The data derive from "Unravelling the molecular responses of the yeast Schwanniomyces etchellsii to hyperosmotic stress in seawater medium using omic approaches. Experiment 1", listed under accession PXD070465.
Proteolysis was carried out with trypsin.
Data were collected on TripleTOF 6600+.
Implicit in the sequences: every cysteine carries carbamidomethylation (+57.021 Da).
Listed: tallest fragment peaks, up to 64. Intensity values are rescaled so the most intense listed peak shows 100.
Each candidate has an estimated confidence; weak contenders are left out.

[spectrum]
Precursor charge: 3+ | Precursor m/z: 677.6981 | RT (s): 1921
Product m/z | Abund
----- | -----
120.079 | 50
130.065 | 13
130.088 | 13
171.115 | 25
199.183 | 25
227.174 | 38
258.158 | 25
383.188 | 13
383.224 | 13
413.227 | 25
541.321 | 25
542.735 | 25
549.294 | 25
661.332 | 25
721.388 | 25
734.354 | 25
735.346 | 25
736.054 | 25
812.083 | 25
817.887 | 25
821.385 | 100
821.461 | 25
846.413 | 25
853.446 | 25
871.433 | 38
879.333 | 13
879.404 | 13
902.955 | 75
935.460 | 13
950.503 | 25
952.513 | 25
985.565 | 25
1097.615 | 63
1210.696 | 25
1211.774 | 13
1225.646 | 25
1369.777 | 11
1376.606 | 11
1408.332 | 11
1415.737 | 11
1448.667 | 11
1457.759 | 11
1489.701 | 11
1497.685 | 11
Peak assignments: {"130.09": "y1-NH3+", "199.18": "a2+", "227.17": "b2+", "734.35": "y6+", "821.39": "y7+", "846.41": "y15++", "902.96": "y16++", "950.50": "y17-H2O++", "1097.62": "b10+", "1210.70": "b11+"}
Match: LLLSNKIEDAISACLDQK
Estimated confidence: very likely
Modified residues: only the fixed ones
Chemical formula: C87H151N23O30S
Error: +0.3 ppm
Bond coverage: 5 of 17
Precursor neutral mass: 2030.072 Da
Order not fixed by the main ion series: S4-A10, A13-K18